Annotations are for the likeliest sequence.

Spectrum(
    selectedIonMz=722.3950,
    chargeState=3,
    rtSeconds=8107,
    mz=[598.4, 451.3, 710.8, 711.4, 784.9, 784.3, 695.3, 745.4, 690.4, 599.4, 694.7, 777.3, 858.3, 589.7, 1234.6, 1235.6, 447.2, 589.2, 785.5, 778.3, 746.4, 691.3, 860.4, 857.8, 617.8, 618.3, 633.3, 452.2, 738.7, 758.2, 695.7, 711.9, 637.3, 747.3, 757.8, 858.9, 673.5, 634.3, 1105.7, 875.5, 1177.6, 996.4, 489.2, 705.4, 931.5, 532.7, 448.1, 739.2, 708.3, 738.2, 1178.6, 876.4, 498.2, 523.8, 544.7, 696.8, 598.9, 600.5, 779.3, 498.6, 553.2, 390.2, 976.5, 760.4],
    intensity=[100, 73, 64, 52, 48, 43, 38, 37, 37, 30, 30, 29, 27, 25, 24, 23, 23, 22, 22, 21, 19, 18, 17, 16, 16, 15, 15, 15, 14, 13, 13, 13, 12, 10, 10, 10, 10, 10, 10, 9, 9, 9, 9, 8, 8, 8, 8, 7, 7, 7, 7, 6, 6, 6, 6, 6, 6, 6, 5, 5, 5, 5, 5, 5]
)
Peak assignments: y1 at 451.3, y2 at 598.4, y3 at 745.4, y4 at 931.5, b3 at 633.3, b5 at 875.5, b6 at 976.5, b6++ at 489.2, b7 at 1105.7, b7++ at 553.2, b8 at 1234.6, b8++ at 617.8, b9++ at 711.4, b10++ at 784.9, b11++ at 857.8, y9-H2O++ at 757.8, a1 at 390.2, y1 iso1 at 452.2, b5 iso1 at 876.4, b8 iso1 at 1235.6
Candidate sequences: {"(tmtpro)-LNTLETEEWFFK(tmtpro)": "confident, 99%"}
Mods: a TMTpro tag on the N-terminus and a TMTpro tag on K12 | Molecular formula: C90[13C]14H155N17[15N]4O28 | Calculated mass: 2164.1702 Da | Matched intensity: 41% | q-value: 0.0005 | Organism: Homo sapiens | Measured neutral mass: 2164.163 Da

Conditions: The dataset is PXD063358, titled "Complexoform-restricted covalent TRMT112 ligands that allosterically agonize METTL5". In terms of species, the sample is from Homo sapiens. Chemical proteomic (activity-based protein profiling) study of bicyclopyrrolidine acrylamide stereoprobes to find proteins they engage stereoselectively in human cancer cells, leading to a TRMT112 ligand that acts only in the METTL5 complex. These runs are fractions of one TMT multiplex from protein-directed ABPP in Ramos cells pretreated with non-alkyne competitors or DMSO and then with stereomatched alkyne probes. Sample details: strain: Ramos; material: cells; extract: streptavidin enrichment of probe-labelled proteins (protein-directed ABPP); method: TMT multiplex, MS3, Orbitrap; multiplexed conditions: DMSO or competitors FWG-1A, FWG-1B, FWG-2A, FWG-2B (50 µM, 3 h) followed by alkyne probes FWG-3A, FWG-3B, FWG-4A, FWG-4B (10 µM, 1 h); fraction: 08. Peptides were produced with trypsin as the protease. Ions fragmented via CID. Fragment masses are of low resolution, good to about 0.5 m/z.